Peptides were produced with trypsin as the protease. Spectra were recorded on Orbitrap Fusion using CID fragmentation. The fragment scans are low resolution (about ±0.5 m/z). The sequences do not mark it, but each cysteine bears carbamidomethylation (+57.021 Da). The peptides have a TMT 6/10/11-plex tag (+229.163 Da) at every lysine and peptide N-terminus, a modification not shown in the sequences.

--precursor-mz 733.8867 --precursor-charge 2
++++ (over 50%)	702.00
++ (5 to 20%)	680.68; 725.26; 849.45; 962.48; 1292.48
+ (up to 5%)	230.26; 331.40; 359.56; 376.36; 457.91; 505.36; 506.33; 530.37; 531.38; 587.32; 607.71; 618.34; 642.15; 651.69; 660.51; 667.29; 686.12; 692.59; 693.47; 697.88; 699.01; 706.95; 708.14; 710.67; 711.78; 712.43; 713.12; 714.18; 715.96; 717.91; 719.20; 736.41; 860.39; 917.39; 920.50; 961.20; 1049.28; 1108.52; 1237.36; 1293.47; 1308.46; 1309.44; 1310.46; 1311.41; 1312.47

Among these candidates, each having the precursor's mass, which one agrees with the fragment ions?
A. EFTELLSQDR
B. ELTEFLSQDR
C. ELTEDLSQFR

Best fit: A

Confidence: secure
Fragment matches: [(708.14, "a4+"), (849.45, "b5+"), (962.48, "b6+"), (1108.52, "y9+"), (1292.48, "b9+"), (1293.47, "b9+ iso1")]